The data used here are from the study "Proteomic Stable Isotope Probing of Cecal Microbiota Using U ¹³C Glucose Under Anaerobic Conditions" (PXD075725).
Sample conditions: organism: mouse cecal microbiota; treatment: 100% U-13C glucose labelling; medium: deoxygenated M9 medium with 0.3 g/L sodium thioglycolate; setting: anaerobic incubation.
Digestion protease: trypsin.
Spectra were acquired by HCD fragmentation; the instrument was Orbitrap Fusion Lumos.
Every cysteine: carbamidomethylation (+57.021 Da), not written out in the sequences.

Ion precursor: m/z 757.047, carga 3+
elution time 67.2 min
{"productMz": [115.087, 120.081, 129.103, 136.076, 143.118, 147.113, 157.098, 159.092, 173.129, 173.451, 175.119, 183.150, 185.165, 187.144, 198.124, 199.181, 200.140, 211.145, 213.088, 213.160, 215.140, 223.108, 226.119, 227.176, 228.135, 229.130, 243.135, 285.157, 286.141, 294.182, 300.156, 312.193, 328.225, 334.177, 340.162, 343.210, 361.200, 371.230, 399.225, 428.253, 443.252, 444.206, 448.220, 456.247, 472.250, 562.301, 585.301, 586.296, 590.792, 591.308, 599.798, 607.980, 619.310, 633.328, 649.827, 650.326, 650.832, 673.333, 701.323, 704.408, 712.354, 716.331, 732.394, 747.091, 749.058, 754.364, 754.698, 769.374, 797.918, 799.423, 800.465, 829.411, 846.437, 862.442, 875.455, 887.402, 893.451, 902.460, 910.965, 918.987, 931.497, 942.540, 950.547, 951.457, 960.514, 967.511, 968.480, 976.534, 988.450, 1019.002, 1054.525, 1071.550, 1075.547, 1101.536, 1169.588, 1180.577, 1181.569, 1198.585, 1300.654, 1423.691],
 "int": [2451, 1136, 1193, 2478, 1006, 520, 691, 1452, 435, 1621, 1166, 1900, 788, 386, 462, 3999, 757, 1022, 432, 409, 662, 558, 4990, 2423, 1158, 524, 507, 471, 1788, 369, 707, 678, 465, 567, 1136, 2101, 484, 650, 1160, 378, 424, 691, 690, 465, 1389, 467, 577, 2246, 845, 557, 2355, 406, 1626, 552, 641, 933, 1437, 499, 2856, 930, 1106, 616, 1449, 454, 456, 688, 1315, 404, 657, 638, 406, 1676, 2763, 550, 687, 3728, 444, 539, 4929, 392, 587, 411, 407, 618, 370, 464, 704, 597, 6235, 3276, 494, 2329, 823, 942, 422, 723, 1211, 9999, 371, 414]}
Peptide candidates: {"VGELGYINPQPLTWDNEPAR": "near certain"}
Modified residues: none | Intensity explained: 62% | Bonds covered: 16 of 19 | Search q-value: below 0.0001
Peak identities: 175.119 (y1), 343.210 (y3), 472.250 (y4), 586.296 (y5), 701.323 (y6), 887.402 (y7), 444.206 (y7^2), 988.450 (y8), 1101.536 (y9), 1198.585 (y10), 599.798 (y10^2), 1423.691 (y12), 712.354 (y12^2), 769.374 (y13^2), 157.098 (b2), 286.141 (b3), 399.225 (b4), 456.247 (b5), 619.310 (b6), 732.394 (b7), 846.437 (b8), 1071.550 (b10), 229.130 (y2-17), 1180.577 (y10-18), 1181.569 (y10-17), 590.792 (y10-18^2), 829.411 (b8-17), 1054.525 (b10-17), 129.103 (a2), 371.230 (a4), 428.253 (a5), 183.150 (int. PL-28), 187.144 (int. LT-28), 198.124 (int. PQ-28), 200.140 (int. IN-28), 211.145 (int. PL), 215.140 (int. LT), 226.119 (int. PQ), 228.135 (int. IN), 243.135 (int. EL), 294.182 (int. PLT-18), 300.156 (int. GEL), 312.193 (int. PLT), 334.177 (int. LGY), 340.162 (int. NPQ), 448.220 (int. GYIN), 136.076 (imm(Y)), 159.092 (imm(W))